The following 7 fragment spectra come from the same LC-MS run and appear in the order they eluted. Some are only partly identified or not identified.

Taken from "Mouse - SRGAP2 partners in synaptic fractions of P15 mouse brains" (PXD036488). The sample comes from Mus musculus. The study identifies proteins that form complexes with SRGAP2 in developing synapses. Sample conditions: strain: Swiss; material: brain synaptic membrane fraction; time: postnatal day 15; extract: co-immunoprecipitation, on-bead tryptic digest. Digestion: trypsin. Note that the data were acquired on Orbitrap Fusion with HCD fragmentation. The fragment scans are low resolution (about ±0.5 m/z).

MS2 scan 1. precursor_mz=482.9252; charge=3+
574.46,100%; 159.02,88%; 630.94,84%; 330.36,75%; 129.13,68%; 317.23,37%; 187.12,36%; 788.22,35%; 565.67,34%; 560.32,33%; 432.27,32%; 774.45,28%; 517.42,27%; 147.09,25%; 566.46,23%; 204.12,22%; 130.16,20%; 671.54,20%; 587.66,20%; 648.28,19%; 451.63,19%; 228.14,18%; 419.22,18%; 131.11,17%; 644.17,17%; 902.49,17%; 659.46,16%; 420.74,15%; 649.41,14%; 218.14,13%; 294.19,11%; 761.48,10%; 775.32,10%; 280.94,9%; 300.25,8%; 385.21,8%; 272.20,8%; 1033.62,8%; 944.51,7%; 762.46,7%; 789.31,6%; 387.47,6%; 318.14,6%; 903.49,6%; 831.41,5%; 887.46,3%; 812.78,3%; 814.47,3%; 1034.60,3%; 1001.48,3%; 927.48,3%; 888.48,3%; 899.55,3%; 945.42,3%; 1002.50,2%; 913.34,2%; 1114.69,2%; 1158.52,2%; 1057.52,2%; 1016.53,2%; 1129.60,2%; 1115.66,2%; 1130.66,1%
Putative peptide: N[Deamidated]AINMKDVKDLGK
Estimated confidence: confident, 98%
Fragment assignments:
y(1)-H2O 129.13
y(1) 147.09
a(2) 159.02
b(2) 187.12
y(2) 204.12
a(3) 272.20
y(5) 2+ 280.94
b(3) 300.25
y(3) 317.23
y(6) 2+ 330.36
y(4) 432.27
y(8) 2+ 451.63
y(9) 2+ 517.42
y(5) 560.32
b(10) 2+ 565.67
y(10) 2+ 574.46
y(11) 2+ 630.94
y(6) 659.46
y(7) 774.45
y(7) isotope 775.32
b(7) 788.22
b(7) isotope 789.31
b(8) 887.46
y(8) 902.49
y(8) isotope 903.49
y(9) 1033.62
y(9) isotope 1034.60

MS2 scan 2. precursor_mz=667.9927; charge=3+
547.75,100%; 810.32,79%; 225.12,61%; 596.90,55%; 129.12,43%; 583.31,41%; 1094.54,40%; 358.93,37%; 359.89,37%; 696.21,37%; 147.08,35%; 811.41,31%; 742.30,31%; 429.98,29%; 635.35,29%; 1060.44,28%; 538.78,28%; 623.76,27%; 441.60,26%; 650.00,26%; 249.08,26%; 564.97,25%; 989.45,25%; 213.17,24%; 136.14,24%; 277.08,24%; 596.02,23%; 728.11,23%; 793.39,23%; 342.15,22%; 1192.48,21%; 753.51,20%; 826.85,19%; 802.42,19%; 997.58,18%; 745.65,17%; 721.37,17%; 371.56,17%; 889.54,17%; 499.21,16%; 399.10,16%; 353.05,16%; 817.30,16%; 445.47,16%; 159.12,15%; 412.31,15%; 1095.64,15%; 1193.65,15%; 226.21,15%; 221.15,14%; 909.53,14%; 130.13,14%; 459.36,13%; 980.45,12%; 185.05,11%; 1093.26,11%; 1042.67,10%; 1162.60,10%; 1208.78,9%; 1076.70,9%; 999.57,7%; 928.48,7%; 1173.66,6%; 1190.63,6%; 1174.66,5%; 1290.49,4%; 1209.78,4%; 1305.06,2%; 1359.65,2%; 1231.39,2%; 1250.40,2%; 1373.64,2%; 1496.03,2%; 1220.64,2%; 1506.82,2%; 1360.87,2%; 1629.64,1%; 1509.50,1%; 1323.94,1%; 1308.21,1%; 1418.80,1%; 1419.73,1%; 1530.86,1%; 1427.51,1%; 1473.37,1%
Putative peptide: SHSSPSLNPDAS[Phospho]PVTAKVK
Estimated confidence: probable, 95%
Fragment assignments:
y(1)-H2O 129.12
y(1) 147.08
b(2) 225.12
b(5) 2+ 249.08
b(4) 399.10
y(4) or b(9)-H2O 2+ 445.47
y(10)-H3PO4 2+ 499.21
b(6) 583.31
y(11) 2+ 596.90
parent-H3PO4 3+ 635.35
b(7) 696.21
y(7) 742.30
b(8)-NH3 or y(15)-H2O 2+ 793.39
y(15) 2+ 802.42
b(8) 810.32
b(8) isotope 811.41
y(17) 2+ 889.54
y(8) 909.53
b(18) 2+ 928.48
y(9) 980.45
y(10)-H3PO4 997.58
b(11) 1093.26
y(11)-H3PO4 1094.54
b(12)-H3PO4 1162.60
y(11) 1192.48
y(11) isotope 1193.65
y(13) 1419.73
y(14) 1506.82
b(16)-H3PO4 1530.86

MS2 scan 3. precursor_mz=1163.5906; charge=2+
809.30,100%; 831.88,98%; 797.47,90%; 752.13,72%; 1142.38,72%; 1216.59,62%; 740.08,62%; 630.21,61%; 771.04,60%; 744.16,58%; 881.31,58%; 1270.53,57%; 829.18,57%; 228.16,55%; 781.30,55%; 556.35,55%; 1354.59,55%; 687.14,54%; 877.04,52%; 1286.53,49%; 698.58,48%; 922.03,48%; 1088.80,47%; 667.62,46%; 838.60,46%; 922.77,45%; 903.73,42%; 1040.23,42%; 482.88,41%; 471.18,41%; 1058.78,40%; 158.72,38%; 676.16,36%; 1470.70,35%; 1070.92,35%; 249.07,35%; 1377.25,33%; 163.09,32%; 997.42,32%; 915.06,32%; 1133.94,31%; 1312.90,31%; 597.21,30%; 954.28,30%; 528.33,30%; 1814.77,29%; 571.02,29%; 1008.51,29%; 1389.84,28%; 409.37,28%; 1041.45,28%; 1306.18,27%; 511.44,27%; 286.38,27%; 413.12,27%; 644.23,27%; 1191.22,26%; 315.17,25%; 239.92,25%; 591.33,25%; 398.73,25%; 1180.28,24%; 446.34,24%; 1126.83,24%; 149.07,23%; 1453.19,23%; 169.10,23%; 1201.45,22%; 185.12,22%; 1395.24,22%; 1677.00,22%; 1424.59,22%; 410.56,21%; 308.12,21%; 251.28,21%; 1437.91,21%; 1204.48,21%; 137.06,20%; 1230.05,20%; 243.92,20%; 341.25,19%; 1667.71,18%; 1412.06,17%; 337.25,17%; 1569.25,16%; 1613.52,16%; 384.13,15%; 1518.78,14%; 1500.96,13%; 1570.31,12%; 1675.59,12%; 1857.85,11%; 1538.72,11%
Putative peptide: NLSPAPASSSQGPPPQ[Deamidated]GPVSPGPAK
Estimated confidence: unlikely, 35%
Also possible: NLSPAPASSSQ[Deamidated]GPPPQGPVSPGPAK, unlikely, 15%
Fragment assignments for the first candidate:
b(2) 228.16
y(3) or b(3) 315.17
a(4) 384.13
y(6) 556.35
y(8) 752.13
y(9) 809.30
y(18) 2+ 838.60
y(20) 2+ 922.77
b(11) 1040.23
y(14) 1286.53
y(18) 1675.59
b(20) 1857.85

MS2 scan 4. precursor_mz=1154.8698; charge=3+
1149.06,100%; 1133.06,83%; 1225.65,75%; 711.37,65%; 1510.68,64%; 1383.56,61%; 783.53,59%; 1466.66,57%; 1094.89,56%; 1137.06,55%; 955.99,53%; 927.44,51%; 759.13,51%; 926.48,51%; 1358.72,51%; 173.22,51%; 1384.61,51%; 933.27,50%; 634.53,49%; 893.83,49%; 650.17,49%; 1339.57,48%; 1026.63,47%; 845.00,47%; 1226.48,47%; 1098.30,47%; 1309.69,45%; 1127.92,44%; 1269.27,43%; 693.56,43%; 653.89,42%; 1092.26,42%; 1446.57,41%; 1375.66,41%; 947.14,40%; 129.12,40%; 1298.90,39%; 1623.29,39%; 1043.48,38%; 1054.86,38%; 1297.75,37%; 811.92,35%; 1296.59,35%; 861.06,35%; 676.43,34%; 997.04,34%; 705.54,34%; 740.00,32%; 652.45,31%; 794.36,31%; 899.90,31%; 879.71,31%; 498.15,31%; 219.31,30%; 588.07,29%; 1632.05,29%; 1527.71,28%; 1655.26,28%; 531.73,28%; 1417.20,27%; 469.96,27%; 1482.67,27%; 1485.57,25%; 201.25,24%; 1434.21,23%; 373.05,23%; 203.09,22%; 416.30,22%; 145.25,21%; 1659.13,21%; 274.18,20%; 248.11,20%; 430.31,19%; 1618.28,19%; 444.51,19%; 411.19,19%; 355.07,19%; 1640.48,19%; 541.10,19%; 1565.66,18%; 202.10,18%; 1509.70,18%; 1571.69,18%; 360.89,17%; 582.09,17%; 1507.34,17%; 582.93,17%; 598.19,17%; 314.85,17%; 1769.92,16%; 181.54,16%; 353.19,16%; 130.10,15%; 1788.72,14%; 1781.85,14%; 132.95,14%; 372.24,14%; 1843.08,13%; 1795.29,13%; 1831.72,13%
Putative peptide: SLDGASVSENHEIYM[Oxidation]KDSVSAAEVGTGQYATTK at M+1
Estimated confidence: unlikely, 20%
Also possible: SLDGASVSENHEIYM[Oxidation]KDSVSAAEVGTGQ[Deamidated]YATTK, unlikely, 15%
Fragment assignments for the first candidate:
y(1)-H2O 129.12
b(2) 201.25
y(2) 248.11
b(4)-H2O 355.07
b(4) 373.05
y(6) 711.37
y(9) 926.48
b(17) 2+ 947.14
y(12) 1225.65
y(13) 1296.59
b(13) 1339.57
y(14) 1383.56
y(14) isotope 1384.61
y(27) 2+ 1466.66
y(15) 1482.67
b(14)-NH3 1485.57
y(28) 2+ 1509.70

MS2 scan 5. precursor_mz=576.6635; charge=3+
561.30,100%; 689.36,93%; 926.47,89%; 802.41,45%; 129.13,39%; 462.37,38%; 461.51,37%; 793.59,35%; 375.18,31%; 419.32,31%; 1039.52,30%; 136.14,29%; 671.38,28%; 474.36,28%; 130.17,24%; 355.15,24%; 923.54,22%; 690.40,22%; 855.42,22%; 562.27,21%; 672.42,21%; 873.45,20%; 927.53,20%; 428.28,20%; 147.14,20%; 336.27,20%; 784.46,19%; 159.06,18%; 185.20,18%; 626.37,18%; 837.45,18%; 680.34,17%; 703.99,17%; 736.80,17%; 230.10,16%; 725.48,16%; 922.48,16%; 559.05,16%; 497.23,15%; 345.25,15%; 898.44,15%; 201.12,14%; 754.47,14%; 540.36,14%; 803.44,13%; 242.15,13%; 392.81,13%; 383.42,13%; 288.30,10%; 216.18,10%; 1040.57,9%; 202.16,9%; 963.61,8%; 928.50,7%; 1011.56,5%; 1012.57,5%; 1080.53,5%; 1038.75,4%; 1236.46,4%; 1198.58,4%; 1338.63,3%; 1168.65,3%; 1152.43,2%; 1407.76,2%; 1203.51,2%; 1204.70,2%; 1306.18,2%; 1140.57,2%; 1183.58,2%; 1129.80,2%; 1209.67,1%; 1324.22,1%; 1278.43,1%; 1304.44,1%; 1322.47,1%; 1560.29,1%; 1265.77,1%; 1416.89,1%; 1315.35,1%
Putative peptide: AALLRNN[Deamidated]TALQSVSLR
Estimated confidence: possible, 50%
Also possible: AALLRN[Deamidated]NTALQSVSLR, possible, 45%
Fragment assignments for the first candidate:
b(4) 2+ 185.20
y(2) 288.30
y(6) 2+ 345.25
y(3) 375.18
b(8)-H2O 2+ 419.32
b(8) 2+ or y(8)-H2O 2+ 428.28
y(4) 474.36
y(5) 561.30
y(5) isotope 562.27
y(6)-H2O or y(12)-H2O 2+ 671.38
y(12) 2+ 680.34
y(6) 689.36
y(6) isotope 690.40
y(13) 2+ 736.80
b(7) 754.47
y(7)-H2O or y(14)-H2O 2+ 784.46
y(14) 2+ 793.59
y(7) 802.41
y(7) isotope 803.44
b(8)-H2O 837.45
b(8) 855.42
y(8) 873.45
b(9) 926.47
b(9) isotope 927.53
a(10) 1011.56
b(10) 1039.52
b(10) isotope 1040.57
y(11) 1203.51
y(11) isotope 1204.70

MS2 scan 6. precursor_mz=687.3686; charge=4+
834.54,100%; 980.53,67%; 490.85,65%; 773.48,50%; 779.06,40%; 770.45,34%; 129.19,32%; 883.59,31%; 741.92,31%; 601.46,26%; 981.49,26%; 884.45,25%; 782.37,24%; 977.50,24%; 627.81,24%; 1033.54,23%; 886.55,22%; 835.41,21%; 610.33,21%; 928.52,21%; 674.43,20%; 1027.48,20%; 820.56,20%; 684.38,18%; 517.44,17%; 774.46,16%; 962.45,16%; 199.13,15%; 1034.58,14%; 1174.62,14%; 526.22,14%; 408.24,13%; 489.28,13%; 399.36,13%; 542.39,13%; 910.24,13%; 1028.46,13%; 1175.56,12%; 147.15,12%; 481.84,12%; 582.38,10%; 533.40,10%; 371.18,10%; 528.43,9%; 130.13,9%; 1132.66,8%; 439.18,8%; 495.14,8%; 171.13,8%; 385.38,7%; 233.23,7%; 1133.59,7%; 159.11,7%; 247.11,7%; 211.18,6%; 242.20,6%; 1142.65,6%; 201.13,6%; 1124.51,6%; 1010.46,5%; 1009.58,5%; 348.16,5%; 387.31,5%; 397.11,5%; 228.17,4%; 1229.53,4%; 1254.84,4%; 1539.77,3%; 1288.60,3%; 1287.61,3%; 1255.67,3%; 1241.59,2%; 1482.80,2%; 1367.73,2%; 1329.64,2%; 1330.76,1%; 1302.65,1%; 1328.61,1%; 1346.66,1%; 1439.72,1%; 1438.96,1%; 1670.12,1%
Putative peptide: LSTHSPFRTLNIN[Deamidated]GQVPTGDGPPLVK
Estimated confidence: probable, 90%
Fragment assignments:
y(1)-H2O 129.19
y(1) 147.15
b(2) 201.13
y(2)-H2O 228.17
b(4) 439.18
y(10) 2+ 490.85
b(13) 3+ 495.14
b(5) 526.22
y(6) 610.33
b(11) 2+ 627.81
b(12) 2+ 684.38
b(13) 2+ 741.92
b(14) 2+ or b(7) 770.45
y(8) 782.37
b(15) 2+ 834.54
y(9) 883.59
y(10)-H2O 962.45
y(10) 980.53
y(10) isotope 981.49
b(9)-H2O 1009.58
b(9)-NH3 1010.46
b(9) 1027.48
b(9) isotope 1028.46
b(12) 1367.73
b(13) 1482.80
b(14) 1539.77

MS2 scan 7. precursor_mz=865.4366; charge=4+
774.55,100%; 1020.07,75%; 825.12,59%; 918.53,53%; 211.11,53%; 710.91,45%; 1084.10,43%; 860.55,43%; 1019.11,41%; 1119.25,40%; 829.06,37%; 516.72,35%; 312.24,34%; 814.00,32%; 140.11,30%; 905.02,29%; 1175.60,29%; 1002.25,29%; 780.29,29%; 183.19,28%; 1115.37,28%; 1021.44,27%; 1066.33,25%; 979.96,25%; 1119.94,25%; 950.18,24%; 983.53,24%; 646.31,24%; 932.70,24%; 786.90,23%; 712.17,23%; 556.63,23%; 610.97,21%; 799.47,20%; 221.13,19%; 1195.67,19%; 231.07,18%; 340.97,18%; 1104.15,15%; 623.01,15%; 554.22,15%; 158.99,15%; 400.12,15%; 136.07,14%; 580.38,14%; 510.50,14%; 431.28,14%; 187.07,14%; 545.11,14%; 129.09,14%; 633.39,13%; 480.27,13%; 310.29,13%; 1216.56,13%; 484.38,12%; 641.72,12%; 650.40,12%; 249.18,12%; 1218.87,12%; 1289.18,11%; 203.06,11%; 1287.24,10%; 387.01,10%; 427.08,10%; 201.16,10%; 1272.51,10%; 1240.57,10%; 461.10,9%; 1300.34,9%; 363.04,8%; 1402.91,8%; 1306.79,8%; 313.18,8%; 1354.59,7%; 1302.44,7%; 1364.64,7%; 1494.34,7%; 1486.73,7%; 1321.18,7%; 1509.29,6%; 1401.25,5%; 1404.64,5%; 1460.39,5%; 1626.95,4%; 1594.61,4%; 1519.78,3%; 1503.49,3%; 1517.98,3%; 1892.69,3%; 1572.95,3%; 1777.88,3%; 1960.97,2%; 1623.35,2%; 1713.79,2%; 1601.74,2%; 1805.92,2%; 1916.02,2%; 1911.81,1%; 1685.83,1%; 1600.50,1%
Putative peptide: DFHGELALHSLAESDGETPPIEGPGATRQVAVR at M+2
Estimated confidence: probable, 90%
Fragment assignments:
b(3) 400.12
b(10) 2+ or y(5)-H2O 554.22
y(11) 2+ 556.63
b(11) 2+ 610.97
b(12) 2+ 646.31
b(13) 2+ 710.91
y(15) 2+ 774.55
y(16) 2+ 825.12
parent-H2O 4+ 860.55
b(17) 2+ 905.02
y(20) 2+ 1019.11
y(30) 3+ 1020.07
y(22) 2+ 1119.25
y(23) 2+ 1175.60
y(12) 1240.57
a(15) 1594.61
y(17) 1777.88